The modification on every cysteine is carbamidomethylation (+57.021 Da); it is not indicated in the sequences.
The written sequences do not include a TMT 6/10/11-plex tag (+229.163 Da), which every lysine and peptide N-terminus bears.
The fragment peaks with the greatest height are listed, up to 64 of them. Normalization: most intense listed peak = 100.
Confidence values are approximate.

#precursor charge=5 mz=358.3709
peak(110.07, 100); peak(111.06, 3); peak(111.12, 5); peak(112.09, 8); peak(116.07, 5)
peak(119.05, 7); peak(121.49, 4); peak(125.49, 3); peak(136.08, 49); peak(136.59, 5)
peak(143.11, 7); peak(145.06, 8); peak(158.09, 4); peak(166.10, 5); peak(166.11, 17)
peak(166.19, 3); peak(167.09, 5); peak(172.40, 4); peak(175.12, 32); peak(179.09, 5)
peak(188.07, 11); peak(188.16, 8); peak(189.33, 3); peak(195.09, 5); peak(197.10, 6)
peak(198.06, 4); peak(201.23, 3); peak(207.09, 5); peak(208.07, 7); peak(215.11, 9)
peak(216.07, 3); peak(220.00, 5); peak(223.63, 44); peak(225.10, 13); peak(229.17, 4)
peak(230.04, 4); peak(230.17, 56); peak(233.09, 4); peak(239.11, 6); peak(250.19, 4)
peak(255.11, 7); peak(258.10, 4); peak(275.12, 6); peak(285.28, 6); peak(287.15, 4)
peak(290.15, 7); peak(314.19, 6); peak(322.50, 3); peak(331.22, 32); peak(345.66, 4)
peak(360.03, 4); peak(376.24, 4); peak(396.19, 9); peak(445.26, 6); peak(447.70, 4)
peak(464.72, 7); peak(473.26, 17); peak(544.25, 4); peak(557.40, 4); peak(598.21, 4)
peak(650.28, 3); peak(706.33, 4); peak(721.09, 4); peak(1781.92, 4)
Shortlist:
#1 ENYSHHTQ(+0.98)DDRR 98%
Mods: deamidation on Q8
Molecular formula: C70[13C]4H111N24[15N]O27
Theoretical neutral mass: 1786.8186 Da
Mass error: -0.3 ppm
Share of listed intensity explained: 69%
Source protein: TATA-binding protein-associated factor 2N (TAF15, Q92804)
Organism: Homo sapiens
Observed mass: 1786.818 Da
Order taken from the database: E1-N2, Y3-H5, Q8-D9
Peak annotations: [(175.12, "y1"), (331.22, "y2"), (166.11, "y2²⁺"), (223.63, "y3²⁺"), (345.66, "y5²⁺"), (396.19, "y6²⁺"), (464.72, "y7²⁺"), (473.26, "b2"), (158.09, "y1-NH3"), (314.19, "y2-NH3"), (215.11, "y3-NH3²⁺"), (544.25, "y4-NH3"), (706.33, "b4-NH3"), (445.26, "a2"), (197.10, "SH-CO internal"), (207.09, "SH-H2O internal"), (225.10, "SH internal"), (239.11, "HT internal"), (275.12, "HH internal"), (110.07, "immonium H"), (112.09, "immonium R-NH3"), (136.08, "immonium Y"), (230.17, "whole tag")]

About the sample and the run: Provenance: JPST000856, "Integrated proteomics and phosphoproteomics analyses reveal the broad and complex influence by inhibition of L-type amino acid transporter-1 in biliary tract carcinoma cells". Taxon: Homo sapiens. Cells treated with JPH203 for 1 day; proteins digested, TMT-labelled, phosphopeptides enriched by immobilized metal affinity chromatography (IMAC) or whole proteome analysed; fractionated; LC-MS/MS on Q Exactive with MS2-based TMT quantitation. Conditions of this sample: strain: KKU-100; material: biliary tract cancer cells; extract: whole proteome. Protease: trypsin. Measured on Q Exactive.